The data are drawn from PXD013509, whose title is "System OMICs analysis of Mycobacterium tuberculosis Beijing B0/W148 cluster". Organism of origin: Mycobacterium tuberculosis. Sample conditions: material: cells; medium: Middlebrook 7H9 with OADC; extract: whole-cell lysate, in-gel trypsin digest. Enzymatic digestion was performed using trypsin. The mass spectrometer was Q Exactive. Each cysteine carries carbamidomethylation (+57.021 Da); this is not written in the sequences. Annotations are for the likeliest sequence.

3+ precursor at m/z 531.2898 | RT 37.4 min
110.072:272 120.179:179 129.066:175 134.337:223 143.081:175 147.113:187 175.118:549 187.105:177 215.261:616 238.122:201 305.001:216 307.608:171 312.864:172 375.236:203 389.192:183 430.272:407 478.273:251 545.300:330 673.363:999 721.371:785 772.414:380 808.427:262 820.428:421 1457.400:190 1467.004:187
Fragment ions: 175.118: y(1) +R; 430.272: y(4) +ALA; 545.300: y(5) +D; 673.363: y(7) +GA; 478.273: b(4); 721.371: b(7) +AGD; 820.428: b(8) +V; 129.066: internal AG; 110.072: imm. H
Best match: HVQLAGDVVGADALAR
Assignment confidence: 90%
Other candidates: -
Chemical formula: C68H114N22O22 | Mass error: -0.1 ppm | Bond coverage: 7 of 15 | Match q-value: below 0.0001 | Protein: Phosphoglycerate kinase (pgk, P9WID1) | Protein positions: 91-106 | Organism: Mycobacterium tuberculosis | Order not shown by the fragments: H1-L4, A5-D7, G10-A11, A13-A15